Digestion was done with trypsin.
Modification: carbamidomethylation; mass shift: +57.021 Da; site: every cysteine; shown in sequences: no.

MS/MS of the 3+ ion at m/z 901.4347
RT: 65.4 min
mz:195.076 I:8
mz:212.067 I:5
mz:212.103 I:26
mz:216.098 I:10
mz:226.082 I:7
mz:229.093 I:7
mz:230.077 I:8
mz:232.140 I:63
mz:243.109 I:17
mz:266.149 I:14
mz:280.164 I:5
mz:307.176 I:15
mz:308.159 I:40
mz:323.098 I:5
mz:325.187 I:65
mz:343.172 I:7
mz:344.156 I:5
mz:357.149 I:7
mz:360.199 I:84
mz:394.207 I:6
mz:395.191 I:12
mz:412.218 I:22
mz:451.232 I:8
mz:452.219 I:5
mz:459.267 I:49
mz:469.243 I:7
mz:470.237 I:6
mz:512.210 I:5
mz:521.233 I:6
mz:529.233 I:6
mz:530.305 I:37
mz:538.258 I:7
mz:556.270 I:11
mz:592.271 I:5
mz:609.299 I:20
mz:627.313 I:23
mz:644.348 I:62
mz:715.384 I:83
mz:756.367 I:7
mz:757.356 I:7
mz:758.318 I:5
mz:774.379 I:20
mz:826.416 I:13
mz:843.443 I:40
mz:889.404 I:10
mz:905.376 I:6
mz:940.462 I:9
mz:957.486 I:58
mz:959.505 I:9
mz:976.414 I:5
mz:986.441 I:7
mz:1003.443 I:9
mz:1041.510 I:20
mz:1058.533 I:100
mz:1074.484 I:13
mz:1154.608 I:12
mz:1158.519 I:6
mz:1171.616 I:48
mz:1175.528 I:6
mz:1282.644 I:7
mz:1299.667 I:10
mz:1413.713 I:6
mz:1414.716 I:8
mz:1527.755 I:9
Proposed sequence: NPISGSAFN[Deamidated]NATNNQLTNQANAVQGR - leaning, 80%; else NPISGSAFNN[Deamidated]ATNNQLTNQANAVQGR - doubtful, 20%
The fragments leave the site open.
Fragment assignments, taking the likeliest candidate:
195.076  b2-NH3
212.103  b2
216.098  internal-TN
229.093  internal-NN
230.077  internal-N[Deamidated]N
232.140  y2
243.109  internal-NQ
307.176  b3-H2O
308.159  b3-NH3
325.187  b3
343.172  y3-NH3
344.156  internal-TNQ
357.149  internal-NNQ
360.199  y3
394.207  b4-H2O
395.191  b4-NH3
412.218  b4
451.232  b5-H2O
459.267  y4
469.243  b5
470.237  internal-NNQL
530.305  y5
538.258  b6-H2O
556.270  b6
609.299  b7-H2O
627.313  b7
644.348  y6
715.384  y7
756.367  b8-H2O
757.356  b8-NH3
774.379  b8
826.416  y8-NH3
843.443  y8
889.404  b9
940.462  y9-NH3
957.486  y9
1003.443  b10
1041.510  y10-NH3
1058.533  y10
1074.484  b11
1171.616  y11
1175.528  b12
1282.644  y12-NH3
1299.667  y12
1413.713  y13
1414.716  y13 isotope
1527.755  y14